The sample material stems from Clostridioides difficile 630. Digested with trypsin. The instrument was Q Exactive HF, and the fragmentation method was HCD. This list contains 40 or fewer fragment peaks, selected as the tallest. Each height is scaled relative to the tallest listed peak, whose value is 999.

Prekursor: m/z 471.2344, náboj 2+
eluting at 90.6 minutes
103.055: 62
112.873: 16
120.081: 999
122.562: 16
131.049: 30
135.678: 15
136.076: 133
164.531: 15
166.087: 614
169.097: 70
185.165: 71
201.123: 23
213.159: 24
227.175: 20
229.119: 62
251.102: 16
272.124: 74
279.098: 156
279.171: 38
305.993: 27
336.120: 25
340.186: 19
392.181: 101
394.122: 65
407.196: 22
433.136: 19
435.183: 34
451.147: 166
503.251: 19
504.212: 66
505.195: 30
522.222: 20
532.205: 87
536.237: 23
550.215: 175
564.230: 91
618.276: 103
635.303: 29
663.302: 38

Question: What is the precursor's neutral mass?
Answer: Using (m/z − 1.00728) × 2, the mass is 940.454 Da.

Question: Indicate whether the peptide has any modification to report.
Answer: No modification to report.

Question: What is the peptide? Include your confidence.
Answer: VGDYDIIF (near certain)

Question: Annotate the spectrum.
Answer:
| m/z | ion |
|---|---|
| 166.087 | y(1) |
| 279.171 | y(2) |
| 272.124 | b(3) |
| 550.215 | b(5) |
| 663.302 | b(6) |
| 532.205 | b(5)-H2O |
| 522.222 | a(5) |
| 635.303 | a(6) |
| 201.123 | internal-DI-CO |
| 227.175 | internal-II |
| 229.119 | internal-DI |
| 251.102 | internal-DY-CO |
| 279.098 | internal-DY |
| 336.120 | internal-GDY |
| 392.181 | internal-YDI |
| 394.122 | internal-DYD |
| 451.147 | internal-GDYD |
| 120.081 | immonium F |
| 136.076 | immonium Y |